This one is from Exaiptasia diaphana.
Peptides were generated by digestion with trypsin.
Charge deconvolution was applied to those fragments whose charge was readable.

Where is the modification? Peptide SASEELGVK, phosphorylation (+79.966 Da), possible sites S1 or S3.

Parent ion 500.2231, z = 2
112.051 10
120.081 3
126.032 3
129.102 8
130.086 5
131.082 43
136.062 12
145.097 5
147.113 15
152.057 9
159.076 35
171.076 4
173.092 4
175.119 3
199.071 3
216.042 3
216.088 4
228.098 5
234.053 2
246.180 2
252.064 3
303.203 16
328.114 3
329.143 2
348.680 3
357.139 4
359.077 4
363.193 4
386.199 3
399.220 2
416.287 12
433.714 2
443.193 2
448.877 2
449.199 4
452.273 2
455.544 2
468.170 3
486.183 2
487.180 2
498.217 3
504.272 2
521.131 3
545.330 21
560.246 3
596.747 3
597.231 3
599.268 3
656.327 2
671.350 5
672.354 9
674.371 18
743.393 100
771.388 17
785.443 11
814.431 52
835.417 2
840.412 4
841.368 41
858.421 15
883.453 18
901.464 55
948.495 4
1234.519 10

S3 fits b2 at 159.076 and y7 at 841.368; the alternative, S1, fails to. The residue carrying it is S3: SAS[+79.9663]EELGVK.

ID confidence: secure
Labelled peaks: 743.39 (y7-98) | 814.43 (y8-98) | 131.08 (a2) | 841.37 (y7) | 159.08 (b2) | 545.33 (y5) | 674.37 (y6) | 303.20 (y3) | 147.11 (y1) | 416.29 (y4) | 129.10 (y1-18) | 130.09 (y1-17) | 228.10 (b3-98) | 357.14 (b4-98) | 599.27 (b6-98) | 246.18 (y2) | 486.18 (b5-98)